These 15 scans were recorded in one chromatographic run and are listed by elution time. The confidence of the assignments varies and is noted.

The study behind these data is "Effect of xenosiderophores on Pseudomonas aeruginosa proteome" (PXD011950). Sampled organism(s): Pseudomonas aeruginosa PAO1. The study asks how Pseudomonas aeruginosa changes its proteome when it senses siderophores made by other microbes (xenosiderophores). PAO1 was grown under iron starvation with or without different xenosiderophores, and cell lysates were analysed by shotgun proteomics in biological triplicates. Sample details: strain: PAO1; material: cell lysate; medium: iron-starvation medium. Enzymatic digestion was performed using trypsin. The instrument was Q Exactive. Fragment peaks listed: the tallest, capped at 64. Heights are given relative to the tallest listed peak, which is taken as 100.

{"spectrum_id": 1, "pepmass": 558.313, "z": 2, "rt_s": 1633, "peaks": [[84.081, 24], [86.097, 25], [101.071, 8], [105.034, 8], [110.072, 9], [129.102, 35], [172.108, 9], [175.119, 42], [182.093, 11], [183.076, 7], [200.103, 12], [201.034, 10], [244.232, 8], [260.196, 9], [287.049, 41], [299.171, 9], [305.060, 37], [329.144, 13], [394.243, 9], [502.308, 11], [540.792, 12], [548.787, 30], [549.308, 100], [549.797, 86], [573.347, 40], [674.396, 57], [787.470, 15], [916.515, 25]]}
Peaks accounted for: 175.119 = y1, 502.308 = y4, 573.347 = y5, 674.396 = y6, 787.470 = y7, 394.243 = y7++, 916.515 = y8, 200.103 = b2, 329.144 = b3, 182.093 = b2-H2O, 183.076 = b2-NH3, 101.071 = a1, 172.108 = a2, 549.308 = precursor-H2O++, 549.797 = precursor-NH3++, 84.081 = imm. K-NH3, 86.097 = imm. L/I
Peptide candidates:
* QAELTAAQKR: firm, 99%
Monoisotopic mass: 1114.6095 Da
Bond coverage: 6 of 9
Protein's organism: Pseudomonas aeruginosa
Measured neutral mass: 1114.611 Da
Order not fixed by the main ion series: Q1-A2, A7-K9

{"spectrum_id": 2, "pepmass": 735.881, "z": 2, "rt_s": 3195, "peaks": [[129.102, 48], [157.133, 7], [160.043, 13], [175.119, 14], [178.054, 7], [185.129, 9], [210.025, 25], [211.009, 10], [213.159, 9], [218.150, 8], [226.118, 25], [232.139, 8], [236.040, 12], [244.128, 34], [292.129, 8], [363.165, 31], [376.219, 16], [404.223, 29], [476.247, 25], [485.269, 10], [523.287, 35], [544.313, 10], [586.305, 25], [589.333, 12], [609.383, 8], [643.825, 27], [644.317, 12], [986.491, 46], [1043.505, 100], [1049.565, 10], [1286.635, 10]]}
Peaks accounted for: 175.119 = y1, 404.223 = y4, 986.491 = y9, 1043.505 = y10, 586.305 = y11++, 1286.635 = y12, 643.825 = y12++, 185.129 = b2, 485.269 = b5, 157.133 = a2, 244.128 = DK internal
Peptide candidates:
* AIDKGPEQLDGATR: good, 90%
Monoisotopic mass: 1469.7474 Da
Bond coverage: 6 of 13
Protein's organism: Pseudomonas aeruginosa
Measured neutral mass: 1469.747 Da
Order not fixed by the main ion series: A1-I2, P6-D10, G11-T13

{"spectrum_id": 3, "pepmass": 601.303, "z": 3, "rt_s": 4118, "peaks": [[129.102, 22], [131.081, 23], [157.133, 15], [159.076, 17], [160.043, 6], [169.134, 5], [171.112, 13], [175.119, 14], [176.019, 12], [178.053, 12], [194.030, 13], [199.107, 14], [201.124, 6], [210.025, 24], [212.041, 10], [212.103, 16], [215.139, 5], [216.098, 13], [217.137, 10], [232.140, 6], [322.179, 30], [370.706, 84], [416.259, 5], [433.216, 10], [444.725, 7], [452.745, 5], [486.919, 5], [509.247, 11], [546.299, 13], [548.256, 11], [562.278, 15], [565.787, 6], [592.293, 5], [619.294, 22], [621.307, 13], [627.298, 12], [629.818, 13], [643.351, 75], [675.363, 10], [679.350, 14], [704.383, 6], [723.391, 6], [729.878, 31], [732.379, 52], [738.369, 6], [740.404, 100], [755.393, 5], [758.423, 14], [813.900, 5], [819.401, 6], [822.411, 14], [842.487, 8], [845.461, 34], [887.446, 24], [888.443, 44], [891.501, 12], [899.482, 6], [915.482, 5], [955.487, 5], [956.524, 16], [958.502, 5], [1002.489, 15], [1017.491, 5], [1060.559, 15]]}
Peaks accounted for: 175.119 = y1, 232.140 = y2, 433.216 = y5, 627.298 = y7, 755.393 = y8, 1017.491 = y10, 509.247 = y10++, 565.787 = y11++, 629.818 = y12++, 679.350 = y13++, 729.878 = y14++, 822.411 = y16++, 159.076 = b2, 216.098 = b3, 738.369 = y8-NH3, 621.307 = y12-NH3++, 813.900 = y16-NH3++, 131.081 = a2
Peptide candidates:
* SAGQTVQLFDKGHGSGGR: firm, 99%
Monoisotopic mass: 1800.8867 Da
Bond coverage: 12 of 17
Protein's organism: Pseudomonas aeruginosa
Measured neutral mass: 1800.887 Da
Order not fixed by the main ion series: S1-A2, F9-D10, G12-H13, G14-G16
Probably co-isolated: GGGPAHAAILSQPPGSVAGR (3+, m/z 600.66): 546.299 = y6, 548.256 = b7, 619.294 = b8, 643.351 = y7, 732.379 = b9, 740.404 = y8, 845.461 = b10, 1060.559 = b12

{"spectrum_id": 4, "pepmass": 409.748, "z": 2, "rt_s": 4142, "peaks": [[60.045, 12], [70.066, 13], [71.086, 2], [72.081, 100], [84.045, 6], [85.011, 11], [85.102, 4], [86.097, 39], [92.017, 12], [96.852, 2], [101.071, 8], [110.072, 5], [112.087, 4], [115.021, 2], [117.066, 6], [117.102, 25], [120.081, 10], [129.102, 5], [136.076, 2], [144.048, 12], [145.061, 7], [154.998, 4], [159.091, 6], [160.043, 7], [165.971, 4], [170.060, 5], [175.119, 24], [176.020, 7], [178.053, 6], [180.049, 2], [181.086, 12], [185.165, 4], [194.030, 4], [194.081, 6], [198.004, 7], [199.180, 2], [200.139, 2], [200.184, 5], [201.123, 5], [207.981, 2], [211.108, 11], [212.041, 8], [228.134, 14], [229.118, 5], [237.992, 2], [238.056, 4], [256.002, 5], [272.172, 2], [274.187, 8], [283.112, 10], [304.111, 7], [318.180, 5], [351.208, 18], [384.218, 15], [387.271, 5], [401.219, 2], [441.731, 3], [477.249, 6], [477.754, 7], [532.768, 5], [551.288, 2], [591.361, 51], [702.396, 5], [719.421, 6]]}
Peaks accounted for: 175.119 = y1, 274.187 = y2, 387.271 = y3, 591.361 = y5, 719.421 = y6, 228.134 = b2, 702.396 = y6-NH3, 211.108 = b2-NH3, 200.139 = a2, 318.180 = GFL internal, 72.081 = imm. V, 84.045 = imm. Q-NH3, 86.097 = imm. L/I, 101.071 = imm. Q, 112.087 = imm. R-NH3, 120.081 = imm. F
Peptide candidates:
* VQGFLVR: firm, 99%
Monoisotopic mass: 817.4810 Da
Bond coverage: 5 of 6
Protein's organism: Pseudomonas aeruginosa
Measured neutral mass: 817.481 Da
Order not fixed by the main ion series: G3-F4

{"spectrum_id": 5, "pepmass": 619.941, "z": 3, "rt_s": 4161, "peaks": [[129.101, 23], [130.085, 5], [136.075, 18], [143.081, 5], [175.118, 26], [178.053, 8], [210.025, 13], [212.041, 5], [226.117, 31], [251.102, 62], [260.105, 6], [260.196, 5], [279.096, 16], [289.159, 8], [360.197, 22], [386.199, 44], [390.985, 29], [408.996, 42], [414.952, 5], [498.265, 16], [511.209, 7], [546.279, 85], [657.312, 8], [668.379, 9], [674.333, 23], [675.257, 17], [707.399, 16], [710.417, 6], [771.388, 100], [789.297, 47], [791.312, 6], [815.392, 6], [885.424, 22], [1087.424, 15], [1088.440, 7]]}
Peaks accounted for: 175.118 = y1, 289.159 = y2, 360.197 = y3, 546.279 = y4, 674.333 = y5, 771.388 = y6, 386.199 = y6++, 885.424 = y7, 279.096 = b2, 675.257 = b5, 789.297 = b6, 1087.424 = b9, 657.312 = y5-NH3, 251.102 = a2, 226.117 = PQ internal, 260.105 = MQ internal, 511.209 = MQHN internal, 136.075 = imm. Y
Peptide candidates:
* DYMQHNPSNPQWANR: firm, 99%
Monoisotopic mass: 1856.8013 Da
Bond coverage: 10 of 14
Protein's organism: Pseudomonas aeruginosa
Measured neutral mass: 1856.801 Da
Order not fixed by the main ion series: D1-Y2, M3-H5, P7-S8

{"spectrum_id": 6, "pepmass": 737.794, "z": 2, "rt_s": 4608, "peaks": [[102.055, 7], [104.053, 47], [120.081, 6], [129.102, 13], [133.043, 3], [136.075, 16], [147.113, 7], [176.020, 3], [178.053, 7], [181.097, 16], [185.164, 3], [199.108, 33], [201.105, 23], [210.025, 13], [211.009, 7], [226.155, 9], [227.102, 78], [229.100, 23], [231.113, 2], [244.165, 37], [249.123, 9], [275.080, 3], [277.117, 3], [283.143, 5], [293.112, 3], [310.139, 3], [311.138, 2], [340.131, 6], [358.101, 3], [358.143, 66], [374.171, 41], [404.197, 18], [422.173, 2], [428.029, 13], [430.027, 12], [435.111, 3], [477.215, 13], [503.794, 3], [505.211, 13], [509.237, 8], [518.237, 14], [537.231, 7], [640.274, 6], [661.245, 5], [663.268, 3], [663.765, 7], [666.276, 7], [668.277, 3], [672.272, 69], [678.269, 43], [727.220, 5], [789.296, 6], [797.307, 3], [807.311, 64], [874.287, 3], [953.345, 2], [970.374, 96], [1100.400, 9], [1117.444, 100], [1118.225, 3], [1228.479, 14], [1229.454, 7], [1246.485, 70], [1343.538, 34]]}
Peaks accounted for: 147.113 = y1, 244.165 = y2, 404.197 = y3, 518.237 = y4, 678.269 = y5, 807.311 = y6, 970.374 = y7, 1117.444 = y8, 1246.485 = y9, 1343.538 = y10, 672.272 = y10++, 229.100 = b2, 358.143 = b3, 505.211 = b4, 668.277 = b5, 129.102 = y1-H2O, 226.155 = y2-H2O, 661.245 = y5-NH3, 789.296 = y6-H2O, 953.345 = y7-NH3, 1228.479 = y9-H2O, 1229.454 = y9-NH3, 663.268 = y10-H2O++, 663.765 = y10-NH3++, 340.131 = b3-H2O, 201.105 = a2, 477.215 = a4, 640.274 = a5, 199.108 = PE-CO internal, 227.102 = PE internal, 249.123 = EF-CO internal, 275.080 = C[Carbamidomethyl]N internal, 277.117 = EF internal, 283.143 = FY-CO internal, 293.112 = YE internal, 311.138 = FY internal, 374.171 = PEF internal, 435.111 = C[Carbamidomethyl]NC[Carbamidomethyl] internal, 537.231 = PEFY internal, 666.276 = PEFYE internal, 102.055 = imm. E, 104.053 = imm. M, 120.081 = imm. F, 133.043 = imm. C(cam), 136.075 = imm. Y
Peptide candidates:
* MPEFYEC[Carbamidomethyl]NC[Carbamidomethyl]PK: firm, 99%
Monoisotopic mass: 1473.5727 Da
Bond coverage: 10 of 10
Protein's organism: Pseudomonas aeruginosa
Measured neutral mass: 1473.573 Da
Order not fixed by the main ion series: none

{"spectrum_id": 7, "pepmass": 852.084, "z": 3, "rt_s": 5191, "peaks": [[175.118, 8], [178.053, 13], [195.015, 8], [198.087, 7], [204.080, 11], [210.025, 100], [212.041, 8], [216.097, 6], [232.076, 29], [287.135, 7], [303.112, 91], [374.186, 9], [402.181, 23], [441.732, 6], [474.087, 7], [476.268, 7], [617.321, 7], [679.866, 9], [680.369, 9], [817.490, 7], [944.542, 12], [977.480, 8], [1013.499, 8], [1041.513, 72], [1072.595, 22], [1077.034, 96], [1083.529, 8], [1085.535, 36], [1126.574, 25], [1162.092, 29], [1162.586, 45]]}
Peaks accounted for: 175.118 = y1, 617.321 = y5, 977.480 = y17++, 1041.513 = y19++, 1077.034 = y20++, 1126.574 = y21++, 1162.092 = y22++, 232.076 = b2, 303.112 = b3, 402.181 = b4, 1013.499 = y9-H2O, 204.080 = a2, 374.186 = a4, 1162.586 = y22++ isotope
Peptide candidates:
* C[Carbamidomethyl]AAVAGAANNQLERPEVADELEAR: good, 90%
Monoisotopic mass: 2553.2242 Da
Bond coverage: 7 of 23
Protein's organism: Pseudomonas aeruginosa
Measured neutral mass: 2553.230 Da
Order not fixed by the main ion series: C1-A2, G6-A7, A8-D19, E20-A23

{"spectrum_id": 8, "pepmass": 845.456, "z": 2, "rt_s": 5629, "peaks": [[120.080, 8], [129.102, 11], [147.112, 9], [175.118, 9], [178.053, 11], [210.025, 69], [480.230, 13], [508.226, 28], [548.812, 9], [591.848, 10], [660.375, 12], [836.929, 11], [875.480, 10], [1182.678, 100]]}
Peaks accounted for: 175.118 = y1, 1182.678 = y10, 591.848 = y10++, 660.375 = y11++, 508.226 = b5, 480.230 = a5, 836.929 = precursor-NH3++
Peptide candidates:
* NNAAHPIEQIGEKLR: tentative, 60%
* other: tentative, 40%
Measured neutral mass: 1688.897 Da

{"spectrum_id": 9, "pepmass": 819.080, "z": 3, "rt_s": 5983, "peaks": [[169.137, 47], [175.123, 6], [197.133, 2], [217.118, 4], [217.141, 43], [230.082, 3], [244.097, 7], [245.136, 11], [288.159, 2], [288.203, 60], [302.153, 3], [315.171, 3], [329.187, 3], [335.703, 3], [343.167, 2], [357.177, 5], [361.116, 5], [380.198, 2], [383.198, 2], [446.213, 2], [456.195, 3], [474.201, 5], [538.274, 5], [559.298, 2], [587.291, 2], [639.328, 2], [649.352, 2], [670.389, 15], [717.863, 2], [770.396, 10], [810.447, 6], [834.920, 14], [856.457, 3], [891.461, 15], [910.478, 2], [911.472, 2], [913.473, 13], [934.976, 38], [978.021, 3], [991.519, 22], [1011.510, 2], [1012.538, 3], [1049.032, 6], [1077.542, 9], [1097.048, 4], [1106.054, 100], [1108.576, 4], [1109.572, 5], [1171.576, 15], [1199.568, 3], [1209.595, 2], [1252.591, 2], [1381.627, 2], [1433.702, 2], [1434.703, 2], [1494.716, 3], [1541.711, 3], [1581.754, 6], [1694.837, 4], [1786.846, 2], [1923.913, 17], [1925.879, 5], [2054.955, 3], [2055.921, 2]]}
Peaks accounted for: 288.203 = y2, 670.389 = y6, 856.457 = y8, 913.473 = y9, 1012.538 = y10, 649.352 = y12++, 770.396 = y14++, 834.920 = y15++, 891.461 = y16++, 934.976 = y17++, 991.519 = y18++, 1049.032 = y19++, 1077.542 = y20++, 1106.054 = y21++, 1171.576 = y22++, 302.153 = b3, 474.201 = b5, 587.291 = b6, 1097.048 = y21-H2O++, 456.195 = b5-H2O, 357.177 = LEN internal, 361.116 = MGGD internal
Peptide candidates:
* LMGGDLSLENQREVGGEPVADIR: firm, 99%
Monoisotopic mass: 2454.2173 Da
Bond coverage: 15 of 22
Measured neutral mass: 2454.218 Da
Order not fixed by the main ion series: N10-Q11, R12-E13, G16-E17, P18-D21, I22-R23

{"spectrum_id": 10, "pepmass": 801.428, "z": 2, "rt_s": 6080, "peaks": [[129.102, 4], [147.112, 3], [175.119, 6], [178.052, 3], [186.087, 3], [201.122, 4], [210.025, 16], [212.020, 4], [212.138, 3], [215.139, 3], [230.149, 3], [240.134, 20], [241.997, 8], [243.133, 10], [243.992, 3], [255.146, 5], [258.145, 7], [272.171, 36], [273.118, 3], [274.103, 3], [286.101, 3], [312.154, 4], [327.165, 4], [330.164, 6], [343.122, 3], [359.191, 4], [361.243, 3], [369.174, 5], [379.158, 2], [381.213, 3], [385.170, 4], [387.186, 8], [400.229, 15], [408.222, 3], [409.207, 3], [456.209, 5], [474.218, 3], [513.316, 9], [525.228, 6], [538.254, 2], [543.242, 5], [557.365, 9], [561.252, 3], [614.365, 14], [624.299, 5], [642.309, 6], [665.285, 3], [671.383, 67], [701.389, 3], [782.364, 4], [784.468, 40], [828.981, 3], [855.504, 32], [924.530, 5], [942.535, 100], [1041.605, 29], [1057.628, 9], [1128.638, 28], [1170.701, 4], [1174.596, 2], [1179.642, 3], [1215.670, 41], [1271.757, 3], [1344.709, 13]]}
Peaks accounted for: 175.119 = y1, 272.171 = y2, 400.229 = y3, 513.316 = y4, 614.365 = y5, 671.383 = y6, 784.468 = y7, 855.504 = y8, 942.535 = y9, 1041.605 = y10, 1128.638 = y11, 1215.670 = y12, 1344.709 = y13, 258.145 = b3, 387.186 = b4, 474.218 = b5, 561.252 = b6, 255.146 = y2-NH3, 924.530 = y9-H2O, 240.134 = b3-H2O, 369.174 = b4-H2O, 456.209 = b5-H2O, 543.242 = b6-H2O, 642.309 = b7-H2O, 230.149 = a3, 359.191 = a4, 201.122 = SI internal, 215.139 = TL internal, 243.133 = IE internal, 312.154 = SIE-H2O internal, 330.164 = SIE internal
Peptide candidates:
* GSIESSVSALGTLQPR: firm, 99%
Monoisotopic mass: 1600.8420 Da
Bond coverage: 13 of 15
Protein's organism: Pseudomonas aeruginosa
Measured neutral mass: 1600.841 Da
Order not fixed by the main ion series: G1-I3

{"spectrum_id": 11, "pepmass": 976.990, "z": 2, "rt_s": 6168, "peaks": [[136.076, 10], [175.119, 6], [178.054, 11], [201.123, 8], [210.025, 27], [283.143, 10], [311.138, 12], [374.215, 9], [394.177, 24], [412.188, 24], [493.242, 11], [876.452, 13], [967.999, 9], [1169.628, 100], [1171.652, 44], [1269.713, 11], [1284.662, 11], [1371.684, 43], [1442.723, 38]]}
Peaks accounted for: 175.119 = y1, 374.215 = y3, 1169.628 = y11, 1284.662 = y12, 1371.684 = y13, 1442.723 = y14, 311.138 = b2, 412.188 = b3, 394.177 = b3-H2O, 493.242 = b4-H2O, 283.143 = a2, 201.123 = TV internal, 136.076 = imm. Y
Peptide candidates:
* YFTVASDPSQEAAVLQAR: good, 90%
Monoisotopic mass: 1951.9640 Da
Bond coverage: 8 of 17
Protein's organism: Pseudomonas aeruginosa
Measured neutral mass: 1951.965 Da
Order not fixed by the main ion series: Y1-F2, P8-L15, Q16-A17

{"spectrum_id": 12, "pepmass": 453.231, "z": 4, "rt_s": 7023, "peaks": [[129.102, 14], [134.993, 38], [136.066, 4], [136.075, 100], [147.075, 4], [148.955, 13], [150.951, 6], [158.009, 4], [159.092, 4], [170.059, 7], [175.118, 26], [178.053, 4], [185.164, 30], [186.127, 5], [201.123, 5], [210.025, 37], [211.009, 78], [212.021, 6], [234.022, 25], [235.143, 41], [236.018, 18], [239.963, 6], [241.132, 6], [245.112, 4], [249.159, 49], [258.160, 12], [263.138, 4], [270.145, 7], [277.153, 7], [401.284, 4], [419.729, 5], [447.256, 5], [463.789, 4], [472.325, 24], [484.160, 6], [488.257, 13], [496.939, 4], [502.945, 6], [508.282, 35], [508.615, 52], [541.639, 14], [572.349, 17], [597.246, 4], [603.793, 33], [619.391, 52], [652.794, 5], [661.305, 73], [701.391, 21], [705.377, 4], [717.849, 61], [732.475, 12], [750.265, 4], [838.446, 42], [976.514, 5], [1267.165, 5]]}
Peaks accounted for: 175.118 = y1, 572.349 = y5, 701.391 = y6, 838.446 = y7, 419.729 = y7++, 488.257 = y8++, 603.793 = y10++, 661.305 = y11++, 717.849 = y12++, 277.153 = b2, 652.794 = y11-NH3++, 249.159 = a2, 235.143 = YV-CO internal, 263.138 = YV internal, 484.160 = DC[Carbamidomethyl]AH internal, 136.075 = imm. Y
Peptide candidates:
* LYVIDC[Carbamidomethyl]AHHEGLNIR: firm, 99%
Monoisotopic mass: 1808.8992 Da
Bond coverage: 9 of 14
Protein's organism: Pseudomonas aeruginosa
Measured neutral mass: 1808.895 Da
Order not fixed by the main ion series: L1-Y2, C6-A7, G11-I14

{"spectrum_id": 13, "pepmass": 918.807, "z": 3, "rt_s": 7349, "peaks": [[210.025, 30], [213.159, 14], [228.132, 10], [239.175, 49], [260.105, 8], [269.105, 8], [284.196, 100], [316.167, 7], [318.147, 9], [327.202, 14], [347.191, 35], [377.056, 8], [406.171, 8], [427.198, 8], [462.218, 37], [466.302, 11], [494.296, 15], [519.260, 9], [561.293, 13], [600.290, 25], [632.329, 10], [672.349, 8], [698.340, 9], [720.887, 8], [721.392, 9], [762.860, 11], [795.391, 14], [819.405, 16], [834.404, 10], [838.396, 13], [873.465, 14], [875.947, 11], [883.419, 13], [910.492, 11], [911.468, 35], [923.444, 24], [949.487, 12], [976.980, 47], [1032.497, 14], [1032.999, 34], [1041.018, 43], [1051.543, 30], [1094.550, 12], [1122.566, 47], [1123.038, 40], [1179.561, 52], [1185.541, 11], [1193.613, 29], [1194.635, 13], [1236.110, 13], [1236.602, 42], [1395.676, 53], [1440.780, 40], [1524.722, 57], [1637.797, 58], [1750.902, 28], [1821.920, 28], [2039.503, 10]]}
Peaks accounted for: 347.191 = y3, 462.218 = y4, 561.293 = y5, 632.329 = y6, 795.391 = y7, 923.444 = y8, 1051.543 = y9, 1122.566 = y10, 1193.613 = y11, 1395.676 = y13, 698.340 = y13++, 1524.722 = y14, 762.860 = y14++, 1637.797 = y15, 819.405 = y15++, 1750.902 = y16, 875.947 = y16++, 1821.920 = y17, 911.468 = y17++, 976.980 = y18++, 1041.018 = y19++, 1179.561 = y21++, 1236.110 = y22++, 284.196 = b3, 1032.497 = y19-NH3++, 494.296 = b5-NH3, 213.159 = VL internal, 228.132 = LN internal, 260.105 = QM internal, 316.167 = MAL internal, 327.202 = VLN internal, 406.171 = NYQ internal, 519.260 = LNYQ internal
Peptide candidates:
* IAVLNYQMALLESDAAKQYAVDAEK: firm, 98%
Monoisotopic mass: 2753.3946 Da
Bond coverage: 18 of 24
Protein's organism: Pseudomonas aeruginosa
Measured neutral mass: 2753.399 Da
Order not fixed by the main ion series: I1-V3, N5-Y6, S13-D14, A23-K25

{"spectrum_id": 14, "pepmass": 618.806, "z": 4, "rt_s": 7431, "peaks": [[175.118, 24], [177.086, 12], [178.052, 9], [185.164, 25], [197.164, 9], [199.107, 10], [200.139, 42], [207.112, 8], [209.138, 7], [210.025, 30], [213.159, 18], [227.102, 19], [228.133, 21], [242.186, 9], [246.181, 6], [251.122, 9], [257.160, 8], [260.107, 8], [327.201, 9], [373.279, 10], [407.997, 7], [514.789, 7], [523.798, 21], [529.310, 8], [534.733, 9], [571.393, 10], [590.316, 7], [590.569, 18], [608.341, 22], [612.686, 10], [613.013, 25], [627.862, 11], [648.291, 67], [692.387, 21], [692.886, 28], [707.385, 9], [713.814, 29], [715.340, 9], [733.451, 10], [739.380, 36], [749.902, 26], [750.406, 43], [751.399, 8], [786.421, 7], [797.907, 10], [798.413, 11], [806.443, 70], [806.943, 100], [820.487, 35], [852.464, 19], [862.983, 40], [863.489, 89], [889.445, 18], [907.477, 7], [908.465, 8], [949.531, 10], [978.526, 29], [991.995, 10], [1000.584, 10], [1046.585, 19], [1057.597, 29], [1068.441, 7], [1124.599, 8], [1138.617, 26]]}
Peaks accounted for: 373.279 = y3, 733.451 = y6, 820.487 = y7, 949.531 = y8, 1046.585 = y9, 523.798 = y9++, 228.133 = b2, 327.201 = b3, 648.291 = b12++, 713.814 = b13++, 242.186 = y2-H2O, 514.789 = y9-H2O++, 200.139 = a2, 260.107 = AGM internal
Peptide candidates:
* NIVDGDHRMEAGMPESFNVLIK: good, 90%
Monoisotopic mass: 2471.1937 Da
Bond coverage: 8 of 21
Protein's organism: Pseudomonas aeruginosa
Measured neutral mass: 2471.195 Da
Order not fixed by the main ion series: N1-I2, D4-G12, F17-V19, L20-K22

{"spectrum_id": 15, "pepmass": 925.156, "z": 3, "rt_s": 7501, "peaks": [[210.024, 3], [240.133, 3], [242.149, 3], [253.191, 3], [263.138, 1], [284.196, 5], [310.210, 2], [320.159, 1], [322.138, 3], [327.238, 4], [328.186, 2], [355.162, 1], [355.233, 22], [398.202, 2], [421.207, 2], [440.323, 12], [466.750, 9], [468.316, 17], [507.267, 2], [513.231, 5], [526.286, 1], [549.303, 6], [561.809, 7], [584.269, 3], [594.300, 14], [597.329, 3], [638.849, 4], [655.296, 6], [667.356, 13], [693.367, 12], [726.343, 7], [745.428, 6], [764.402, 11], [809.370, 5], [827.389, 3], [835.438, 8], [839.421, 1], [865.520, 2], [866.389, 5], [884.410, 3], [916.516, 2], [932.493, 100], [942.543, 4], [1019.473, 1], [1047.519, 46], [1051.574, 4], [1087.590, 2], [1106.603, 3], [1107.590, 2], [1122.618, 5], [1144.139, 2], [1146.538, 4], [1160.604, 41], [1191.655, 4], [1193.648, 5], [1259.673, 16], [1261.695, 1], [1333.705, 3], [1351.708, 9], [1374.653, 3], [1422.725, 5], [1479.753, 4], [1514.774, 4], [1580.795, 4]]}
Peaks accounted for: 507.267 = y4, 594.300 = y5, 693.367 = y6, 764.402 = y7, 835.438 = y8, 932.493 = y9, 466.750 = y9++, 1047.519 = y10, 1160.604 = y11, 1259.673 = y12, 1422.725 = y13, 1479.753 = y14, 1580.795 = y15, 355.233 = b4, 468.316 = b5, 1051.574 = b11, 1122.618 = b12, 1193.648 = b13, 1351.708 = b15, 1514.774 = b16, 1333.705 = b15-H2O, 327.238 = a4, 440.323 = a5, 240.133 = PAA internal, 242.149 = AIG internal, 263.138 = YV internal, 284.196 = IGL internal, 320.159 = GYV internal, 322.138 = TGY internal, 328.186 = VID internal, 355.162 = DPAA internal, 398.202 = PSNV internal, 421.207 = TGYV internal, 513.231 = PSNVD internal, 584.269 = PSNVDA internal
Peptide candidates:
* LAIGLPSNVDAAATGYVIDPAAVSNAFR: firm, 99%
Monoisotopic mass: 2772.4446 Da
Bond coverage: 16 of 27
Protein's organism: Pseudomonas aeruginosa
Measured neutral mass: 2772.446 Da
Order not fixed by the main ion series: L1-G4, P6-A11, N25-R28